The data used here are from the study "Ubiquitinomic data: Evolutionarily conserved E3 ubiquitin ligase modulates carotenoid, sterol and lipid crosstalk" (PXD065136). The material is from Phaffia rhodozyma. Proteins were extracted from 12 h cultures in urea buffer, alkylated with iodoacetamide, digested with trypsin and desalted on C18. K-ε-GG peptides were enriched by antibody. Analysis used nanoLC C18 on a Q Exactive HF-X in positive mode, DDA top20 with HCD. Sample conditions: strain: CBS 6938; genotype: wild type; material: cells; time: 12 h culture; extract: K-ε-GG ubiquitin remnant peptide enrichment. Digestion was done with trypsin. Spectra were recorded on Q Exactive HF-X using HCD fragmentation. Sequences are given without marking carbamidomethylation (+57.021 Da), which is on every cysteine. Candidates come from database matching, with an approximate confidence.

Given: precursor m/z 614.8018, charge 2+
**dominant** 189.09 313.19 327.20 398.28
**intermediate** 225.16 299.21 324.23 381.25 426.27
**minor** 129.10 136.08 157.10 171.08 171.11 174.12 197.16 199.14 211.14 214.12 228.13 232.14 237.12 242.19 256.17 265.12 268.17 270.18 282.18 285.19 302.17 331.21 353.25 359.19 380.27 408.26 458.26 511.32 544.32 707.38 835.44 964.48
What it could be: {"TYEQYNVVGR": 0.90}
Modifications: none; Formula: C54H81N15O18; Theoretical neutral mass: 1227.5884 Da; Share of listed intensity explained: 5%; Bond coverage: 6 of 9; Taxon: Phaffia rhodozyma; Order not shown by the fragments: T1-Y2, N6-V7, G9-R10
Fragment annotation:
m/z 136.08: imm. Y
m/z 232.14: y2
m/z 237.12: a2
m/z 265.12: b2
m/z 331.21: y3
m/z 544.32: y5
m/z 707.38: y6
m/z 835.44: y7
m/z 964.48: y8